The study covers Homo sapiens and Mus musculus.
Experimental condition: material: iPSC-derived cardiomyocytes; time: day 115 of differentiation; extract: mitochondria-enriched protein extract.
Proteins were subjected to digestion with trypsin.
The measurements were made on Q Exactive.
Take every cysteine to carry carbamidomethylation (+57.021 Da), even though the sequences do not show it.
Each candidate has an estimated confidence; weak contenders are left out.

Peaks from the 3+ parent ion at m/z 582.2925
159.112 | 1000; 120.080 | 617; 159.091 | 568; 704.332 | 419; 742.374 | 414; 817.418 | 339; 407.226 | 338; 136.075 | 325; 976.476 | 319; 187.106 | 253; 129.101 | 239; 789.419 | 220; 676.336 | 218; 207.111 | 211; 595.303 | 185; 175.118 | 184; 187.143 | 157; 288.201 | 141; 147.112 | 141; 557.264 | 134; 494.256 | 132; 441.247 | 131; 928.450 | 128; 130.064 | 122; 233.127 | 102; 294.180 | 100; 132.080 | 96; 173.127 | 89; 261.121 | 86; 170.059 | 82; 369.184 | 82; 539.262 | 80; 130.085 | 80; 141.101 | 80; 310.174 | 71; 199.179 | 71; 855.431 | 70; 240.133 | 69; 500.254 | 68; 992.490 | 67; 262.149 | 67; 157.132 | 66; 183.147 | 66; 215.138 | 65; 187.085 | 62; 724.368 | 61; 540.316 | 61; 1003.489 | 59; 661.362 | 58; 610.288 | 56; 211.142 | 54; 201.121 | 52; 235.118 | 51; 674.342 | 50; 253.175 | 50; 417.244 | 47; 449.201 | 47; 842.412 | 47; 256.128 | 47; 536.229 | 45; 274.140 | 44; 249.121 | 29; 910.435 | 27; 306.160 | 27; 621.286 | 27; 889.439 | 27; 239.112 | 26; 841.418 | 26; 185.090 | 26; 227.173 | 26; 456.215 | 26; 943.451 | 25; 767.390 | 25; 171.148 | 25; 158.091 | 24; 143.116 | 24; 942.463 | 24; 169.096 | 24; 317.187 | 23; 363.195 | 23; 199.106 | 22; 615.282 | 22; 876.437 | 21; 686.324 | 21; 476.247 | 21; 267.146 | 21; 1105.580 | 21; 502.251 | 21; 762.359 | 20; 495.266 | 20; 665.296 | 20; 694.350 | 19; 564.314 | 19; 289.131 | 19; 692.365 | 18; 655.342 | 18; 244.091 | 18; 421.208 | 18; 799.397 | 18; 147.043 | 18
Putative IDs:
- RPDTSFLWFTSPYK, 99%
Mods: none
Chemical formula: C84H117N19O22
Calculated mass: 1743.8621 Da
Bond coverage: 10 of 13
Fragment assignments: 120.080: imm. F | 129.101: y1-H2O | 130.085: y1-NH3 | 136.075: imm. Y | 147.112: y1 | 159.091: imm. W | 185.090: internal-SP | 233.127: internal-PY-CO | 249.121: internal-FT | 261.121: internal-PY | 310.174: y2 | 369.184: b3 | 407.226: y3 | 449.201: internal-TSPY | 456.215: y7-NH3 2+ | 476.247: y4-H2O | 494.256: y4 | 502.251: b8 2+ | 557.264: b5 | 595.303: y5 | 676.336: a6 | 686.324: b6-H2O | 704.332: b6 | 724.368: y6-H2O | 742.374: y6 | 789.419: a7 | 799.397: b7-H2O | 817.418: b7 | 910.435: y7-H2O | 928.450: y7 | 1003.489: b8